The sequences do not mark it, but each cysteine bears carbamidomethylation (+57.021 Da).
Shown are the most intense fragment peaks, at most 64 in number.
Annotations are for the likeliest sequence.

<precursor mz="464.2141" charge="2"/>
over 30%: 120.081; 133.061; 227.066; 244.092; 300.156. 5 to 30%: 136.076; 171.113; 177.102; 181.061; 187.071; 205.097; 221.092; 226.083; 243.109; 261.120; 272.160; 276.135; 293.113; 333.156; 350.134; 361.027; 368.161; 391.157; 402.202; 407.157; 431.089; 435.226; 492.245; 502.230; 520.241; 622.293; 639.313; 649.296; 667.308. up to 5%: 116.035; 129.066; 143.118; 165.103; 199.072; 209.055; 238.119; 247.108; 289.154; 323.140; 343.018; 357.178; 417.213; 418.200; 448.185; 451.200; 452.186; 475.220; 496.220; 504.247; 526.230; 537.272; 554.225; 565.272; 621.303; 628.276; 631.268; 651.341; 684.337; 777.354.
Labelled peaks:
- 116.035: y1-NH3
- 120.081: imm(F)
- 133.061: y1
- 136.076: imm(Y)
- 143.118: a2
- 171.113: b2
- 177.102: GF-CO internal
- 187.071: GE internal
- 205.097: GF internal
- 221.092: YG internal
- 243.109: y2-H2O
- 244.092: y2-NH3
- 261.120: y2
- 272.160: a3
- 276.135: FQ internal
- 293.113: EY internal
- 300.156: b3
- 333.156: GFQ internal
- 350.134: GEY internal
- 368.161: YGF internal
- 391.157: y3-NH3
- 407.157: GEYG internal
- 448.185: y4-NH3
- 492.245: a5
- 496.220: YGFQ internal
- 502.230: b5-H2O
- 520.241: b5
- 628.276: y5
- 639.313: a6
- 649.296: b6-H2O
- 667.308: b6
- 777.354: b7-H2O
Ranking:
* LGEYGFQN | confident
Modified residues: none; Precursor error: +0.3 ppm; Explained intensity: 76%; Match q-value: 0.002; Precursor neutral mass: 926.414 Da; Residues the ladder does not order: L1-G2, Y4-G5

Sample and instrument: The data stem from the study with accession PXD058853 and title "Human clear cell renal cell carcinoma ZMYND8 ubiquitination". Origin (species): Homo sapiens. The study asks how the ubiquitin ligase adaptor SPOP modifies ZMYND8 in clear cell renal cell carcinoma and drives mTOR inhibitor resistance. For this dataset, tagged ZMYND8 was co-expressed with ubiquitin and SPOP in 293T cells and immunopurified (anti-HA or anti-Flag) to map ubiquitination sites. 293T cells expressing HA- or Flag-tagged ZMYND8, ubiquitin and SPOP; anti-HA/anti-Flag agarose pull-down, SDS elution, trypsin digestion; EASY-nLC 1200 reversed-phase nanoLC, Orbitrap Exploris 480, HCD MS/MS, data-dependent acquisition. Recorded for this sample: strain: HEK293T; material: cell lysate immunoprecipitate; genotype: overexpression of tagged ZMYND8, ubiquitin and SPOP. Digestion enzyme: trypsin. Charge deconvolution was applied to those fragments whose charge was readable.